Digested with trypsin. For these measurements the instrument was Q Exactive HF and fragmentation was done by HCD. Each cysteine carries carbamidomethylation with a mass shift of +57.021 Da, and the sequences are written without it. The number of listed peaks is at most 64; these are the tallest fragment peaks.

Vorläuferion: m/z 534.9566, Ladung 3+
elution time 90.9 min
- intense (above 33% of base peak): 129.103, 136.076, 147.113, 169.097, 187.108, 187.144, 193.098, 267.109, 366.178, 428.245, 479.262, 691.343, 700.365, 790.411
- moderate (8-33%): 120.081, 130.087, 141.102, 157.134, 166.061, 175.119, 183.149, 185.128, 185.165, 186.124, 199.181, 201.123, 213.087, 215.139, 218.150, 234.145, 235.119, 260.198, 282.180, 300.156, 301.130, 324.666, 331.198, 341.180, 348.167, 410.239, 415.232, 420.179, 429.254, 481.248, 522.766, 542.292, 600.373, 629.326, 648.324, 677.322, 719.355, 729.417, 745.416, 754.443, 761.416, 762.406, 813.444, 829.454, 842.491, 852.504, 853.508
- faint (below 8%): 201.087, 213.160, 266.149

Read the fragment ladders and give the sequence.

Precursor: m/z 534.9566; charge: 3+; neutral mass: 1601.848 Da.

y series | from C-terminus | start H2O + H+ (19.018):
y1 147.113: +128.095 = K
y2 234.145: +87.032 = S
y3 331.198: +97.053 = P
y5 542.292: +211.094 = a gap, perhaps N + P
y6 629.326: +87.034 = S
y7 700.365: +71.039 = A
y8 813.444: +113.079 = L/I
What remains between the final y ion and the whole peptide (MH+)? 789.41 = an unassigned stretch

b series, reading in from the N-terminus, initial value a proton (1.007):
b2 267.109: +266.102 = a gap, perhaps E + H
b3 366.178: +99.069 = V
b4 479.262: +113.084 = L/I
b6 691.343: +212.081 = a gap, perhaps D + P
b7 790.411: +99.068 = V

Reading, N- to C-terminus: {266.102}VL{212.081}VLAS{211.094}PSK (unresolved stretches are given as masses). Any L could be I.

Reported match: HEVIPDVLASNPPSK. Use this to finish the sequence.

HE accounts for the 266.102 gap (calc. 266.102).
PD accounts for the 212.081 gap (calc. 212.080).
NP accounts for the 211.094 gap (calc. 211.096).
Total: 1601.841 Da calculated, 1601.848 Da from the precursor.

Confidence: 99%
Explained peaks: 479.262 [b4]; 700.365 [y7]; 691.343 [b6]; 147.113 [y1]; 129.103 [y1-H2O]; 790.411 [b7]; 366.178 [b3]; 267.109 [b2]; 629.326 [y6]; 130.087 [y1-NH3]; 213.087 [int(PD)]; 157.134 [int(LA-CO)]; 185.128 [int(LA)]; 331.198 [y3]; 185.165 [int(VI-CO)]; 348.167 [b3-H2O]; 542.292 [y5]; 813.444 [y8]; 410.239 [y4-H2O]; 234.145 [y2]; 213.160 [int(VI)]